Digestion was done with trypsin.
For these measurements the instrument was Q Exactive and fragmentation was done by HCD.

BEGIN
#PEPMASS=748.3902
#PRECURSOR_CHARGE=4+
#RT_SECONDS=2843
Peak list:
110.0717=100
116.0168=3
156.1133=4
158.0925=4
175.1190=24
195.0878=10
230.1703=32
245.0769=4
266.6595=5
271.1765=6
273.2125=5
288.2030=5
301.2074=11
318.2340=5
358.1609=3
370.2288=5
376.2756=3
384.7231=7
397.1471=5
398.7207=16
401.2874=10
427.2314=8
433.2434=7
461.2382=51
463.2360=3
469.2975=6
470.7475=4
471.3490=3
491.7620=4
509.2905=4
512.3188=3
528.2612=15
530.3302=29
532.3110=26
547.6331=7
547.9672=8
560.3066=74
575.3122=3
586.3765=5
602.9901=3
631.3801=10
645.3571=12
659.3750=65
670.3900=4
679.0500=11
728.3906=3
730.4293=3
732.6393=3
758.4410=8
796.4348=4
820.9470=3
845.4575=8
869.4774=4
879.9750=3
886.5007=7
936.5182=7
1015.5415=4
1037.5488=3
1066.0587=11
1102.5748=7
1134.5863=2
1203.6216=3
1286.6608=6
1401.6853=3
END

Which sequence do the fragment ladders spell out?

The precursor ion (m/z 748.3902, charge 4+) has a neutral mass of 2989.532 Da.

For the y series, read from the C-terminus and start from water plus a proton (19.018):
y1 175.1190: +156.1012 = R
y2 288.2030: +113.0840 = L/I
y3 401.2874: +113.0844 = L/I
y4 530.3302: +129.0428 = E
y5 645.3571: +115.0269 = D
y6 758.4410: +113.0839 = L/I
y7 886.5007: +128.0597 = Q
y8 1015.5415: +129.0408 = E
y9 1102.5748: +87.0333 = S
y10 1203.6216: +101.0468 = T
Last y -> MH+ (whole peptide): 1786.92 = a gap of unknown composition

b ions, from the N-terminus, starting at a proton (1.007):
b1 301.2074: +300.2001 = A with the terminal +229.16
b2 461.2382: +160.0308 = C(+57.02)
b3 560.3066: +99.0684 = V
b4 659.3750: +99.0684 = V
b5 796.4348: +137.0598 = H

b 796.4348 plus y 1203.6216 differs from the neutral mass plus two protons by 991.49 = a gap of unknown composition

Putting the steps together: [+229.1629]-AC[+57.0215]VVH<991.49>TSEQLDELLR. This is not a full sequence. I and L are not distinguished.

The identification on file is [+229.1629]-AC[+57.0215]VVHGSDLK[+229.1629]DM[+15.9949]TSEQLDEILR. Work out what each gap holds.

- GSDLK[+229.1629]DM[+15.9949]: calculated 991.485, observed 991.49
Whole peptide: calculated 2989.525 Da, measured 2989.532.

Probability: 0.99
Peak identities:
imm H: 110.0717
y1-NH3: 158.0925
y1: 175.1190
int(HG): 195.0878
cleaved tag: 230.1703
int(DE): 245.0769
y2-NH3: 271.1765
a1: 273.2125
y2: 288.2030
b1: 301.2074
int(LDE): 358.1609
int(HGSD): 397.1471
b5 2+: 398.7207
y3: 401.2874
b6 2+: 427.2314
a2: 433.2434
b2: 461.2382
b7 2+: 470.7475
int(LK[+229.1629]): 471.3490
b10 3+: 509.2905
y4-H2O: 512.3188
b8 2+: 528.2612
y4: 530.3302
a3: 532.3110
b11 3+: 547.6331
b11 3+ isotope: 547.9672
b3: 560.3066
int(DLK[+229.1629]): 586.3765
a4: 631.3801
y5: 645.3571
b4: 659.3750
y6: 758.4410
b5: 796.4348
b11 2+: 820.9470
y7-NH3: 869.4774
y7: 886.5007
y8: 1015.5415
y9: 1102.5748
y10: 1203.6216
y11-CH4SO: 1286.6608
y12-CH4SO: 1401.6853